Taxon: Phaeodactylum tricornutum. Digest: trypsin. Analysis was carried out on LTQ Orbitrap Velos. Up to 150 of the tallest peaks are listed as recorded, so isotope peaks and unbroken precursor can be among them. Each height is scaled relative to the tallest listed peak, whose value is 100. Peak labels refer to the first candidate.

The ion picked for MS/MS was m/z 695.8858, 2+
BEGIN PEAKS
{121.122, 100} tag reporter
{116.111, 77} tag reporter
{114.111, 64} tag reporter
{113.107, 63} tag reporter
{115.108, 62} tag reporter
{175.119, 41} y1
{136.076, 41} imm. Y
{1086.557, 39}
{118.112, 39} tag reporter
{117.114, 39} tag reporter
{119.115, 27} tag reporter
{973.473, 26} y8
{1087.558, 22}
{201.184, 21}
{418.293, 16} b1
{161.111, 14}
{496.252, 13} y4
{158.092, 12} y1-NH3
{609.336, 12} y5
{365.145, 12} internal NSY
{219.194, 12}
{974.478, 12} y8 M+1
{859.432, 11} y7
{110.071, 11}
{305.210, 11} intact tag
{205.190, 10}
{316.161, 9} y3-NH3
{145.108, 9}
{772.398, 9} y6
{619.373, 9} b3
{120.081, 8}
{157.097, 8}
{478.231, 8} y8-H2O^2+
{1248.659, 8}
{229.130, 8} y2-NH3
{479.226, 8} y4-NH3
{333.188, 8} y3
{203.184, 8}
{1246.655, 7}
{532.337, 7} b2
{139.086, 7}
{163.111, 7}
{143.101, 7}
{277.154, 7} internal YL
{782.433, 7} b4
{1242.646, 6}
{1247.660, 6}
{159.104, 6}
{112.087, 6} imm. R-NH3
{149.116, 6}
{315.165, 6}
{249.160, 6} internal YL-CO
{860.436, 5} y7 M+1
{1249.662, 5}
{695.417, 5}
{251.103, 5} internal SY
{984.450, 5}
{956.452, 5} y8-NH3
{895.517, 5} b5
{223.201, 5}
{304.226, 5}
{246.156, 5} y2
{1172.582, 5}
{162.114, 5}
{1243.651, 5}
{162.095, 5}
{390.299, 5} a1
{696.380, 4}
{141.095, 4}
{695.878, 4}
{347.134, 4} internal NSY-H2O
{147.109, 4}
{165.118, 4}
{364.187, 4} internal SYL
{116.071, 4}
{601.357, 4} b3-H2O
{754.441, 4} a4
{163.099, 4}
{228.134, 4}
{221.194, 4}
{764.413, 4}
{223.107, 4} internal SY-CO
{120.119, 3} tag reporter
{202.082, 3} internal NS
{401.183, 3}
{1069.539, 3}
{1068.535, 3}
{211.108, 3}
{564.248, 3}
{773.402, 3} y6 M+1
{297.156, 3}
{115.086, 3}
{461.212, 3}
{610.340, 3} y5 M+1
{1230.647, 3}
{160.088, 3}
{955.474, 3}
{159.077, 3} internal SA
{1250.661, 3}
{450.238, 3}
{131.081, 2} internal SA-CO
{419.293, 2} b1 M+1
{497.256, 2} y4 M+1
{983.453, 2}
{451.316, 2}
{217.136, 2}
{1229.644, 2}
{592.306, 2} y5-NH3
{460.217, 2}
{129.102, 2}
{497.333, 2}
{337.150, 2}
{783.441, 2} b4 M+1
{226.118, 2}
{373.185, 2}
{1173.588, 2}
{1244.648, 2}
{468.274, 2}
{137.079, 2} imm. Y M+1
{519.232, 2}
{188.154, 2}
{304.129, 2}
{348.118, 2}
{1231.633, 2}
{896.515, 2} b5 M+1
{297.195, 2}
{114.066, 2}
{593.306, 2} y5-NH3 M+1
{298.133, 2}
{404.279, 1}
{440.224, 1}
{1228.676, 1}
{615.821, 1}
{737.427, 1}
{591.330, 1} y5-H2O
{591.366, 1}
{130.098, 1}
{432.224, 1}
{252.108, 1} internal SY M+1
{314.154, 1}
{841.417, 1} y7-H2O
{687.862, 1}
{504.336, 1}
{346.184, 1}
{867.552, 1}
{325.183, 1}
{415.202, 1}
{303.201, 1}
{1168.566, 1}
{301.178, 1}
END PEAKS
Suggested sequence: [+304.2054]-INSYLYSAR
How sure: 99%
Elemental formula: C56[13C]7H99N16[15N]O18 | Calculated monoisotopic mass: 1389.7559 Da | Precursor mass error: +0.8 ppm | Share of listed intensity explained: 67% | Bonds covered: 8 of 8 | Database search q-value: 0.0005 | Protein: Uncharacterized protein (PTTT1_LOCUS29072, A0A8J9SYK7) | Precursor neutral mass: 1389.757 Da | Residues the ladder does not order: none